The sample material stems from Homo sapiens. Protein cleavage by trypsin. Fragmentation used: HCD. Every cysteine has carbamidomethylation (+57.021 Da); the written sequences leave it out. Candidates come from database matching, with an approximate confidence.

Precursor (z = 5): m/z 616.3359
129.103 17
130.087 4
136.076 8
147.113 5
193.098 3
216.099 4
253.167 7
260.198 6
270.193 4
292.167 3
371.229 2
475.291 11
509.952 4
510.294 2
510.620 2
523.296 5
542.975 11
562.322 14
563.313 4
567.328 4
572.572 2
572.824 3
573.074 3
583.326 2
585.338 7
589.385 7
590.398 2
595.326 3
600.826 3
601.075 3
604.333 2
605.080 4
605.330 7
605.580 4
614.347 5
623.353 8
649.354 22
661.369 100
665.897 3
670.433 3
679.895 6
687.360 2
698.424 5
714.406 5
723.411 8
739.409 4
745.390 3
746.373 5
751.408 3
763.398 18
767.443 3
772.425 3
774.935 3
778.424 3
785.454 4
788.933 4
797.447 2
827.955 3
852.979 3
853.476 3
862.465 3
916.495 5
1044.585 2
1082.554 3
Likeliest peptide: IRLYDLRDLSLSMKYKGYVNSSSQIK
Confidence: 99%
Calculated monoisotopic mass: 3076.6379 Da
Explained intensity: 72%
Cleavages seen: 16 of 25
Protein: WD repeat-containing protein 44 (WDR44, Q5JSH3)
Protein positions: 766-791
Measured neutral mass: 3076.643 Da
Order not fixed by the main ion series: I1-R2, L3-D5, L6-D8, L9-S10, Y15-K16, G17-Y18, S23-Q24
Peaks accounted for: 661.369 [b5], 649.354 [y6], 763.398 [y7], 129.103 [y1-H2O], 562.322 [y5], 475.291 [y4], 136.076 [imm(Y)], 623.353 [b10 2+], 723.411 [b12 2+], 253.167 [b2-NH3], 679.895 [b11 2+], 260.198 [y2], 147.113 [y1], 714.406 [b12-H2O 2+], 614.347 [b10-H2O 2+], 523.296 [b8 2+], 746.373 [y7-NH3], 216.099 [internal-SQ], 130.087 [y1-NH3], 788.933 [b13 2+], 739.409 [b18 3+], 270.193 [b2], 853.476 [b14 2+ 13C], 745.390 [y7-H2O], 292.167 [internal-KY], 1082.554 [y10], 852.979 [b14 2+], 862.465 [y8], 772.425 [b19 3+], 751.408 [y13 2+], 687.360 [y12 2+], 371.229 [y3-NH3]